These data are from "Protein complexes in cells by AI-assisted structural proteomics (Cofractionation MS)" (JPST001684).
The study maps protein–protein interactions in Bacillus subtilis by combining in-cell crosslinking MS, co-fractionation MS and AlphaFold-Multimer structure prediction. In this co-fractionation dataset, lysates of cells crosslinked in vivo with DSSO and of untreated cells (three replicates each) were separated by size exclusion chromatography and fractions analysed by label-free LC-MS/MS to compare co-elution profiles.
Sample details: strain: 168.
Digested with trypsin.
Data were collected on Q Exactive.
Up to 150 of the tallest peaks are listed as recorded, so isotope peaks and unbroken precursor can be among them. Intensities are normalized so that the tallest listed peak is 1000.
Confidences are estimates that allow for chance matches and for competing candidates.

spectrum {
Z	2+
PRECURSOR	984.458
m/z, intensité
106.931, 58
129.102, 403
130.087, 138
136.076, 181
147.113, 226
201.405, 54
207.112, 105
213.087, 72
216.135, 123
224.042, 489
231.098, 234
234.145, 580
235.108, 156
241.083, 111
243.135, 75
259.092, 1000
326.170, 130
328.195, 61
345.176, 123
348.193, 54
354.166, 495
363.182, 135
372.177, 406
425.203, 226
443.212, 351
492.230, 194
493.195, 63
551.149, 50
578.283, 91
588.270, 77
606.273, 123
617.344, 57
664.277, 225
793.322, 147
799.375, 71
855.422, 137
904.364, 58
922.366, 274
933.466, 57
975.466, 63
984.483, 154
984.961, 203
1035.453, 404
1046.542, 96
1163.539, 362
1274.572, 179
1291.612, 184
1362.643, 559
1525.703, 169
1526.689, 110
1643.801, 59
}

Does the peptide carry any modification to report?
No, none to report.

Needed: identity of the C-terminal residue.
Lysine, symbol K.

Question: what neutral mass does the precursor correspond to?
From (m/z − 1.00728) × 2 we get 1966.901 Da.

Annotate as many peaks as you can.
259.092 = b2 | 234.145 = y2 | 1362.643 = y12 | 354.166 = b3-H2O | 372.177 = b3 | 1035.453 = y9 | 129.102 = y1-H2O | 1163.539 = y10 | 443.212 = b4 | 922.366 = y8 | 231.098 = a2 | 147.113 = y1 | 425.203 = b4-H2O | 664.277 = y6 | 492.230 = y4 | 1291.612 = y11 | 136.076 = imm Y | 1274.572 = y11-NH3 | 1525.703 = y13 | 235.108 = int. AY | 793.322 = y7 | 130.087 = y1-NH3 | 855.422 = y15++ | 363.182 = y3 | 216.135 = y2-H2O | 345.176 = y3-H2O | 606.273 = b5 | 241.083 = b2-H2O | 207.112 = int. AY-CO | 1046.542 = b9 | 578.283 = a5 | 588.270 = b5-H2O | 243.135 = int. EI | 975.466 = p-H2O++ | 328.195 = int. AQK | 904.364 = y8-H2O | 933.466 = b8 | 348.193 = int. IAY

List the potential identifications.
{"EEIAYAQKIEEGDEESK": "99%"}

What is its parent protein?
RNA polymerase sigma factor SigA (sigA, P06224), residues 119 to 135.

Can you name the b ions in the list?
b2, b3, b4, b5, b8 and b9.

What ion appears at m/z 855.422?
Peak at m/z 855.422, assigned y15++: the last 15 residues (IAYAQKIEEGDEESK), charge 2+.

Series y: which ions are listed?
y1, y2, y3, y4, y6, y7, y8, y9, y10, y11, y12, y13 and y15.